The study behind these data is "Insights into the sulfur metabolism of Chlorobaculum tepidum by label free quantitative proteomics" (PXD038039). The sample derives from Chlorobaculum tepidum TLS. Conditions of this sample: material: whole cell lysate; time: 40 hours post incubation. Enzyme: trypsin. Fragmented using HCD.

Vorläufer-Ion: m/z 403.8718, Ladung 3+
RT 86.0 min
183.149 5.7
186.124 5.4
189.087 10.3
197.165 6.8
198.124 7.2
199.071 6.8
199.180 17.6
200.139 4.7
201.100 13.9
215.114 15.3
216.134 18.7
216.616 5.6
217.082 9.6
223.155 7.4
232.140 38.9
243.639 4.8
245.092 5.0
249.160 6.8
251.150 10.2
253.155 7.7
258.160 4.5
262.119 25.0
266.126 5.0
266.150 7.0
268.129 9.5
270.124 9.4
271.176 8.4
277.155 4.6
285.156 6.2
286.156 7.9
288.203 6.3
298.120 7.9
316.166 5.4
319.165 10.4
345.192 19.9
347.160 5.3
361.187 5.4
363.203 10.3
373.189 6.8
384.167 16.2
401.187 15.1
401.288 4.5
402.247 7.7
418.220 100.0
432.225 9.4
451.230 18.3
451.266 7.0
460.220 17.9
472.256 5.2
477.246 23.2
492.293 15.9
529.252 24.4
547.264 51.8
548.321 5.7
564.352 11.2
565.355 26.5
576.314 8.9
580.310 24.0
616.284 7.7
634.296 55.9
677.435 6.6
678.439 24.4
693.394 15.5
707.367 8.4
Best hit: SKFNVSEWGR
Estimated confidence: secure, 99%
Mods: none
Precursor mass error: -0.2 ppm
Intensity explained: 54%
Protein's organism: Chlorobaculum tepidum
Precursor neutral mass: 1208.594 Da
Assignments: int SE-CO (189.087); b2-H2O (198.124); int SE-H2O (199.071); y3-NH3++ (201.100); y2-NH3 (215.114); b2 (216.134); int SE (217.082); y2 (232.140); int FN (262.119); b3-H2O (345.192); int FNV (361.187); b3 (363.203); y3 (418.220); b4-NH3 (460.220); b4 (477.246); y4-H2O (529.252); y4 (547.264); a5 (548.321); b5 (576.314); y5-H2O (616.284); y5 (634.296)